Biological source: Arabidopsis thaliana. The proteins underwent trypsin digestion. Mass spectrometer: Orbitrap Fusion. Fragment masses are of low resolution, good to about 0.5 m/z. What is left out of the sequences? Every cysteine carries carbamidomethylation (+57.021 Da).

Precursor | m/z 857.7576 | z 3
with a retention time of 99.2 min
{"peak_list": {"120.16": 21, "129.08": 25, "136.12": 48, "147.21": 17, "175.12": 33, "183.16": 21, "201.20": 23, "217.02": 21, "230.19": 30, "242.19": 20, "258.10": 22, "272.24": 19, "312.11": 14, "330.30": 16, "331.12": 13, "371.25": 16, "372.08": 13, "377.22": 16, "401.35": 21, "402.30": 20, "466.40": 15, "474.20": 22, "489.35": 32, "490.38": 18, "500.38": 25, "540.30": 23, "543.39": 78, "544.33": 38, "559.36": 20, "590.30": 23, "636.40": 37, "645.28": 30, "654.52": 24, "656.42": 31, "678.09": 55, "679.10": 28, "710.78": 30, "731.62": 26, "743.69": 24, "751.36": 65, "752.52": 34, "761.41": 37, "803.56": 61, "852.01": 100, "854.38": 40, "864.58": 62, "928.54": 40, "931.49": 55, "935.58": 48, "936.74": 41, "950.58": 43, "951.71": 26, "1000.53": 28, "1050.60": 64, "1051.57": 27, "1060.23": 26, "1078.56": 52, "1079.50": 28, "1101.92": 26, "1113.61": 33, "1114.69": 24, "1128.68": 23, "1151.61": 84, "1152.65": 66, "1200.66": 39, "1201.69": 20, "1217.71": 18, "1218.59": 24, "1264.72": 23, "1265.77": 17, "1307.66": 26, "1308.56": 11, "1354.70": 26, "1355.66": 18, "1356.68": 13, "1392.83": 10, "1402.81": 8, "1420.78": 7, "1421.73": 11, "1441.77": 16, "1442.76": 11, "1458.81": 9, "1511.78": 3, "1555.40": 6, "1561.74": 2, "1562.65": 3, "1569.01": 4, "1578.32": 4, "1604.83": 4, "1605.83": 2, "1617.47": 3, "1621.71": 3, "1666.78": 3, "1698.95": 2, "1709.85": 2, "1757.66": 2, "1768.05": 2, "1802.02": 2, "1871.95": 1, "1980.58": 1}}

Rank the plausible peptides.
1. KNEEETSLFTQLTDALDFSQVR (0.99)

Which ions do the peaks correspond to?
* 175.12 = y1
* 402.30 = y3
* 489.35 = y4
* 636.40 = y5
* 751.36 = y6
* 864.58 = y7
* 935.58 = y8
* 1050.60 = y9
* 1151.61 = y10
* 1264.72 = y11
* 1392.83 = y12
* 931.49 = b8
* 466.40 = b8^2
* 1078.56 = b9
* 590.30 = b10^2
* 1307.66 = b11
* 654.52 = b11^2
* 1420.78 = b12
* 710.78 = b12^2
* 761.41 = b13^2
* 854.38 = b15^2
* 852.01 = prec-18^3
* 120.16 = Imm-F
* 752.52 = y6+i
* 1051.57 = y9+i
* 1079.50 = b9+i
* 1152.65 = y10+i
* 1265.77 = y11+i
* 1308.56 = b11+i

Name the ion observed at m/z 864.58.
That's y7 at m/z 864.58, in other words the last 7 residues (LDFSQVR), charge 1+.